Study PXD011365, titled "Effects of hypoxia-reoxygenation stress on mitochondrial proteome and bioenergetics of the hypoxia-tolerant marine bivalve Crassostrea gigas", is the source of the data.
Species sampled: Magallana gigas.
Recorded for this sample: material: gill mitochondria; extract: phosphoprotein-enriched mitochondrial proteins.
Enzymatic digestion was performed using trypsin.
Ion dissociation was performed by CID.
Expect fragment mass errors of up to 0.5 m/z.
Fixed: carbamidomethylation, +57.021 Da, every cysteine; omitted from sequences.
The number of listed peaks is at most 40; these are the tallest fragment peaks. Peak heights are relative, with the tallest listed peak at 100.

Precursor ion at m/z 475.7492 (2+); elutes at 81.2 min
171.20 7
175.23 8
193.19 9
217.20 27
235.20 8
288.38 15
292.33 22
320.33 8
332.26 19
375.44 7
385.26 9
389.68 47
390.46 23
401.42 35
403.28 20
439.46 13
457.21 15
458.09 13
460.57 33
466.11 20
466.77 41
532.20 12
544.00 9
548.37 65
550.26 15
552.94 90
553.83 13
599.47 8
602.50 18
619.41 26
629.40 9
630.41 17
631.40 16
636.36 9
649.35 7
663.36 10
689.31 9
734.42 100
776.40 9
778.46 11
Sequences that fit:
1. TDDAFLLR | 0.99
Chemical formula: C42H67N11O14 | Calculated mass: 949.4869 Da | Mass error: -3.2 ppm | Bond coverage: 6 of 7 | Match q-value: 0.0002 | Order not fixed by the main ion series: T1-D2
Peak labels:
175.23  y1
288.38  y2
401.42  y3
548.37  y4
619.41  y5
734.42  y6
217.20  b2
332.26  b3
403.28  b4
550.26  b5
663.36  b6
776.40  b7
602.50  y5-NH3
385.26  b4-H2O
532.20  b5-H2O
375.44  a4
466.77  prec-H2O^2